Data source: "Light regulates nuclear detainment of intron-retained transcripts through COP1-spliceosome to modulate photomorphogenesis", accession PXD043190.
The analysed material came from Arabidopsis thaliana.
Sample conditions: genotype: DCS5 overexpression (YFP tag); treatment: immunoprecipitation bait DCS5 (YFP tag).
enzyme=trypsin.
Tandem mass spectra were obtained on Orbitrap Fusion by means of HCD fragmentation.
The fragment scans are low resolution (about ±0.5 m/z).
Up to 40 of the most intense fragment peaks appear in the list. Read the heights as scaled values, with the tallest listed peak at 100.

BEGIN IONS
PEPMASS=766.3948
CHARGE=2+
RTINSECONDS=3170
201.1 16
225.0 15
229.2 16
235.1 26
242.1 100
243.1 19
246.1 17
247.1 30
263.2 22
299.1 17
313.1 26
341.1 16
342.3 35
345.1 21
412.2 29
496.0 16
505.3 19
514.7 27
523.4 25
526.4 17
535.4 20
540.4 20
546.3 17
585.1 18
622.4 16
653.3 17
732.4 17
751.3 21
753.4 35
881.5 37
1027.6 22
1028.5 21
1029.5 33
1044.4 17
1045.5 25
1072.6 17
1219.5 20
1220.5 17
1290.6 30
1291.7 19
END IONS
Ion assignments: 247.1 [y2 +VE], 523.4 [y4 +IY], 751.3 [y6 +PM], 1219.5 [y11], 1290.6 [y12 +A], 242.1 [b2 +IQ], 313.1 [b3 +A], 653.3 [b7], 225.0 [b2-NH3], 342.3 [a4], 753.4 [a8], 505.3 [b10^2+ or y4-H2O], 1220.5 [y11 isotope], 1291.7 [y12 isotope]
Peptide matches: {"IQAGPADKPMIYVE": "90%"}
Modified residues: none | Formula: C69H110N16O21S | Measured neutral mass: 1530.775 Da | Termini: one end was not made by the enzyme